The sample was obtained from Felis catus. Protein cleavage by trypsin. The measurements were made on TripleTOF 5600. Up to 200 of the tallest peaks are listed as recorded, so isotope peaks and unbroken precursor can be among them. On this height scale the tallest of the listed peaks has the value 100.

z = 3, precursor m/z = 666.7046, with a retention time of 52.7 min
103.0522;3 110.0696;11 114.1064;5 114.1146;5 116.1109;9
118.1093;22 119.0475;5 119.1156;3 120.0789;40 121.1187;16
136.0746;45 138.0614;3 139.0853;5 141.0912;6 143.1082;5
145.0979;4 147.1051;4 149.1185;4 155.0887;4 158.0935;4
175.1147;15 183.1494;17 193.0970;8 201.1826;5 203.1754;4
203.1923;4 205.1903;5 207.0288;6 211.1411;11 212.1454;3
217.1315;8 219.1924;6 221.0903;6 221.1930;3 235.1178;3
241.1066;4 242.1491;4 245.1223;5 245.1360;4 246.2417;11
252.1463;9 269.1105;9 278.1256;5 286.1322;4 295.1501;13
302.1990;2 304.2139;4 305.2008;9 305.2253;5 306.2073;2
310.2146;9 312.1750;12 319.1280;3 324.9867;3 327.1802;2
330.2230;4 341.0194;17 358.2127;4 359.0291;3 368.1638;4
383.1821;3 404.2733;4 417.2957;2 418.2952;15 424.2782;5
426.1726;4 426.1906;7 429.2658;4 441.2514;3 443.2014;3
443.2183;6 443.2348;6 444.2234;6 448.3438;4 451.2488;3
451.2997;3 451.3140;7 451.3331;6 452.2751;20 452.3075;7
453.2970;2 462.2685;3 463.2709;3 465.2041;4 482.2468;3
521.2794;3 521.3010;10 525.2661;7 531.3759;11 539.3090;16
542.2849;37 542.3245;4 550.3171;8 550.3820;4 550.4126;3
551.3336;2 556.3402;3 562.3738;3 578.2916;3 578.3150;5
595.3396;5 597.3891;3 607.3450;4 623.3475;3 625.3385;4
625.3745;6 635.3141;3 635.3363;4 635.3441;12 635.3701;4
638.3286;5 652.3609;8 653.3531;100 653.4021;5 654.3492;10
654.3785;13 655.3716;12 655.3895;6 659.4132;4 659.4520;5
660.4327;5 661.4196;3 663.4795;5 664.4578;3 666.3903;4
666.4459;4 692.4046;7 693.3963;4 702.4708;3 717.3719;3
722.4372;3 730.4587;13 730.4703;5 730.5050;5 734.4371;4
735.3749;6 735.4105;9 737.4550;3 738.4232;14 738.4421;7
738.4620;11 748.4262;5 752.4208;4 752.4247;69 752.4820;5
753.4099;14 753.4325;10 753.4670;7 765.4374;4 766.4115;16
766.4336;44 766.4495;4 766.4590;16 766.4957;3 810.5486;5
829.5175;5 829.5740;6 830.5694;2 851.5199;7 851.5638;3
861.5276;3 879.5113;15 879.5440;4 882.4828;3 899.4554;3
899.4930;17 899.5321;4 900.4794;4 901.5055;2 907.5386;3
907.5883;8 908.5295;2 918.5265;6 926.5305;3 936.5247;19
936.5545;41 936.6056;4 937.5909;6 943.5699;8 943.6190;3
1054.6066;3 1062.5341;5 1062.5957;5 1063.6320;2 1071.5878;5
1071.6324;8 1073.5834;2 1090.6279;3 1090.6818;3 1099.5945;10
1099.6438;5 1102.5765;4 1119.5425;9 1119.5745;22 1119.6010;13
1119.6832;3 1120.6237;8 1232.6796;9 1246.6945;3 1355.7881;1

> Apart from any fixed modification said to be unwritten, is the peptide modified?
Yes, namely an iTRAQ 8-plex tag on the N-terminus.

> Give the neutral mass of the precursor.
(m/z − 1.00728) × 3 = 1997.092 Da.

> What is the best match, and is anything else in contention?
(itraq8)-FSNLLGYFPIVMHR, secure, 99%

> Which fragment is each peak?
immonium H (110.0696), reporter (114.1064), reporter (114.1146), reporter (116.1109), reporter (118.1093), reporter (119.1156), reporter (121.1187), immonium Y (136.0746), y1-17 (158.0935), internal GY-28 (193.0970), internal GY (221.0903), y2-17 (295.1501), y2 (312.1750), internal FPI (358.2127), a1 (424.2782), y3-17 (426.1906), internal PIVM (441.2514), y3 (443.2183), b1 (452.2751), b2-18 (521.3010), y4-17 (525.2661), b2 (539.3090), y4 (542.2849), b3-18 (635.3441), b3 (653.3531), y5 (655.3716), y6-17 (735.4105), a4 (738.4421), b4-18 (748.4262), y6 (752.4247), y6+i (753.4325), b4 (766.4336), b5-18 (861.5276), b5 (879.5113), y7 (899.4930), b6-18 (918.5265), b6 (936.5545), y8 (1062.5341), b7 (1099.5945), y9 (1119.5745), y10 (1232.6796), b8 (1246.6945)